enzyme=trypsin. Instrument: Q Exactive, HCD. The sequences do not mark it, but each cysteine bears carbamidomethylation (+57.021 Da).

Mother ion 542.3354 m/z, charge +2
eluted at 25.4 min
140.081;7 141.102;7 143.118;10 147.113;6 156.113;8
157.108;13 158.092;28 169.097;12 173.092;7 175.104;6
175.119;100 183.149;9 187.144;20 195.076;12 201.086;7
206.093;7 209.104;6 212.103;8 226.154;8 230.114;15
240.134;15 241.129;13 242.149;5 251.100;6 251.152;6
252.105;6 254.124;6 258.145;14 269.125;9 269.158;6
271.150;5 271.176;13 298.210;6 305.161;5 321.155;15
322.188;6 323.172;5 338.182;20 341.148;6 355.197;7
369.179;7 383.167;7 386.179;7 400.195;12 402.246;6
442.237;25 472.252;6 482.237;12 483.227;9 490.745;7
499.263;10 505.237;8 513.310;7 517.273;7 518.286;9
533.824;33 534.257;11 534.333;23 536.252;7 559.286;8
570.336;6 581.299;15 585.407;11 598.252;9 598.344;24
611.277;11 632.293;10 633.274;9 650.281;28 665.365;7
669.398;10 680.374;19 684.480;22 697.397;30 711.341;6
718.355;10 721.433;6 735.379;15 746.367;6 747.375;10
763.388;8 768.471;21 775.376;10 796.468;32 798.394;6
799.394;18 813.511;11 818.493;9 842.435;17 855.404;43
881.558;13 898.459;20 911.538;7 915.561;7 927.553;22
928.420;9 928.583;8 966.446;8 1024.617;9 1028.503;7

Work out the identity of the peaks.
157.108	y1-H2O+
158.092	y1-NH3+
175.119	y1+
241.129	b4-H2O++
254.124	b2-NH3+
271.150	b2+
271.176	y2-NH3+
298.210	VVV internal
383.167	b3-NH3+
400.195	b3+
482.237	b4-NH3+
499.263	b4+
533.824	precursor-NH3++
581.299	b5-NH3+
585.407	y5+
680.374	b6-NH3+
684.480	y6+
697.397	b6+
768.471	a7+
796.468	b7+
813.511	y7+
927.553	y8+

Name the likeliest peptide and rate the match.
#1 RNEVVVVLR, probability 0.99